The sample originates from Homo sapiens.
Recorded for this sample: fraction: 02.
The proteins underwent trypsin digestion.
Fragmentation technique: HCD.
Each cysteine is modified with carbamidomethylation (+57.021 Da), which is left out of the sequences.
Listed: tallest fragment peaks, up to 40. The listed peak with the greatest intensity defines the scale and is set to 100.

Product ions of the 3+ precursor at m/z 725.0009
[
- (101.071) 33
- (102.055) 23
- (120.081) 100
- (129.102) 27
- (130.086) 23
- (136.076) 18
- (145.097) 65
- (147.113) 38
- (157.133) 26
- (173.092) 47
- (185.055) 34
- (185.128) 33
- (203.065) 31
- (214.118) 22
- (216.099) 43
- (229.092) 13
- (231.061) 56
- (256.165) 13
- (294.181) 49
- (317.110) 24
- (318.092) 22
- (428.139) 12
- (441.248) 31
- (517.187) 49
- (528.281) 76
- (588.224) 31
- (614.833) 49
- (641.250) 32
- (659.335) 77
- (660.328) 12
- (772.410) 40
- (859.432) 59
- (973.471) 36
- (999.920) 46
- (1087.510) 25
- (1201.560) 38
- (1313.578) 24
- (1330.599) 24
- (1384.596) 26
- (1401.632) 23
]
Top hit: DDSQAAAIAENNNSIMSFFK, very strong
Mods: none | Theoretical neutral mass: 2171.9793 Da | Mass error: +0.7 ppm | Explained intensity: 74% | Protein match: Breast carcinoma-amplified sequence 1 (BCAS1, O75363) | Protein's organism: Homo sapiens | Measured neutral mass: 2171.981 Da
Explained peaks:
[
- (101.071) 33 = imm. Q
- (102.055) 23 = imm. E
- (120.081) 100 = imm. F
- (129.102) 27 = y1-H2O
- (130.086) 23 = y1-NH3
- (136.076) 18 = ?
- (145.097) 65 = ?
- (147.113) 38 = y1
- (157.133) 26 = int. AI-CO
- (173.092) 47 = ?
- (185.055) 34 = ?
- (185.128) 33 = int. AI
- (203.065) 31 = a2
- (214.118) 22 = int. AAA
- (216.099) 43 = int. SQ
- (229.092) 13 = int. NN
- (231.061) 56 = b2
- (256.165) 13 = int. AAI
- (294.181) 49 = y2
- (317.110) 24 = ?
- (318.092) 22 = b3
- (428.139) 12 = b4-H2O
- (441.248) 31 = y3
- (517.187) 49 = b5
- (528.281) 76 = y4
- (588.224) 31 = b6
- (614.833) 49 = ?
- (641.250) 32 = b7-H2O
- (659.335) 77 = ?
- (660.328) 12 = ?
- (772.410) 40 = y6
- (859.432) 59 = y7
- (973.471) 36 = y8
- (999.920) 46 = ?
- (1087.510) 25 = y9
- (1201.560) 38 = y10
- (1313.578) 24 = y11-NH3
- (1330.599) 24 = y11
- (1384.596) 26 = y12-NH3
- (1401.632) 23 = y12
]